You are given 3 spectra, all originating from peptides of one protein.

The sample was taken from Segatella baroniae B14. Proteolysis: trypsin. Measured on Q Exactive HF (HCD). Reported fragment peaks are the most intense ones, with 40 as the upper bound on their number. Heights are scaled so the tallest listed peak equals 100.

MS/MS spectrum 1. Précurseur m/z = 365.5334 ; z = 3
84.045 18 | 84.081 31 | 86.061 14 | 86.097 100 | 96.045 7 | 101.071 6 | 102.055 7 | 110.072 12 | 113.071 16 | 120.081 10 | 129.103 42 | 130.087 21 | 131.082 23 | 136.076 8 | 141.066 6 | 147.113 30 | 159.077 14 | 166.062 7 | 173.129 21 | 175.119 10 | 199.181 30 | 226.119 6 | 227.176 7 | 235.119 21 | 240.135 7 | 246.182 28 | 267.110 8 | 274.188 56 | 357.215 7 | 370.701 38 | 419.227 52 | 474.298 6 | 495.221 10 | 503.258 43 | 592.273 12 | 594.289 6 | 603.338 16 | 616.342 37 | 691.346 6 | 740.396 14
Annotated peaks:
147.11: y1+ +K
246.18: y2+ +V
474.30: y4+ +VE
603.34: y5+ +E
740.40: y6+ +H
370.70: y6++
419.23: y7++ +P
159.08: b2+ +GT
129.10: y1-H2O+
130.09: y1-NH3+
357.22: y3-H2O+
141.07: b2-H2O+
240.14: b3-H2O+
131.08: a2+
495.22: internal-HEVE
592.27: internal-PHEVE
691.35: internal-PHEVEV
84.05: imm(E-H2O)
84.08: imm(K-NH3)
102.06: imm(E)
110.07: imm(H)
Proposed sequence: GTVPHEVEVK - 0.99

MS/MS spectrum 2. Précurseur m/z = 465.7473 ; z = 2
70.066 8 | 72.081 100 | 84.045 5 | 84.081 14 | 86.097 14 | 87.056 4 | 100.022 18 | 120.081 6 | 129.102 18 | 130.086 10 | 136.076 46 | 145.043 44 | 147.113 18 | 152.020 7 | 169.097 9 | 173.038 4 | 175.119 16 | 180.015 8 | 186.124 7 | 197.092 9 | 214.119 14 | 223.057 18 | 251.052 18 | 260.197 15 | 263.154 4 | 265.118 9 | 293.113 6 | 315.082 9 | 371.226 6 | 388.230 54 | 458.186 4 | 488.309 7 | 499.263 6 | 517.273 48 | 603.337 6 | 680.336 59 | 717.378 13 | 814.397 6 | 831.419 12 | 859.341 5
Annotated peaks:
147.11: y1+ +K
260.20: y2+ +L
488.31: y4+ +VE
603.34: y5+ +D
717.38: y6+ +N
831.42: y7+ +N
214.12: b2+ +VN
129.10: y1-H2O+
130.09: y1-NH3+
371.23: y3-H2O+
814.40: y7-NH3+
197.09: b2-NH3+
186.12: a2+
458.19: internal-NDVE
72.08: imm(V)
84.05: imm(E-H2O)
84.08: imm(K-NH3)
86.10: imm(L/I)
87.06: imm(N)
Proposed sequence: VNNDVELK - 0.99

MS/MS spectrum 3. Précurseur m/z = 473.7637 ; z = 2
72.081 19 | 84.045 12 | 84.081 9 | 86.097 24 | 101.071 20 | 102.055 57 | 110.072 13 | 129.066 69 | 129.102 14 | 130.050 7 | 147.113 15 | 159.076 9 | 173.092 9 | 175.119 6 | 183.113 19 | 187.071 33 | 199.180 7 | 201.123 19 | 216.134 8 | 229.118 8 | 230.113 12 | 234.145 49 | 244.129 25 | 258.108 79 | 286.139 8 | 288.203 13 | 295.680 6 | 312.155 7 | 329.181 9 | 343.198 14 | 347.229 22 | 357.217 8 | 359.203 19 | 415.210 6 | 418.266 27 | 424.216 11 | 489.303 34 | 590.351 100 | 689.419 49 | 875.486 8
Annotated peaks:
147.11: y1+ +K
234.15: y2+ +S
347.23: y3+ +I
418.27: y4+ +A
489.30: y5+ +A
590.35: y6+ +T
295.68: y6++
689.42: y7+ +V
875.49: y9+ +GE
129.07: b2+ +AG
258.11: b3+ +E
129.10: y1-H2O+
216.13: y2-H2O+
101.07: a2+
230.11: a3+
159.08: internal-GE-CO
173.09: internal-TA
183.11: internal-VT-H2O
187.07: internal-GE
201.12: internal-VT
229.12: internal-EV
244.13: internal-TAA
286.14: internal-GEV
343.20: internal-VTAA
72.08: imm(V)
84.05: imm(E-H2O)
84.08: imm(K-NH3)
86.10: imm(L/I)
102.06: imm(E)
Proposed sequence: AGEVTAAISK - 0.99

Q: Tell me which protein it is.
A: Small ribosomal subunit protein uS5 (rpsE, D8E044).

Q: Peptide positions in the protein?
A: VNNDVELK (6-13), AGEVTAAISK (54-63), GTVPHEVEVK (80-89).

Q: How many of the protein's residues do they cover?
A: 28/168 residues (17%).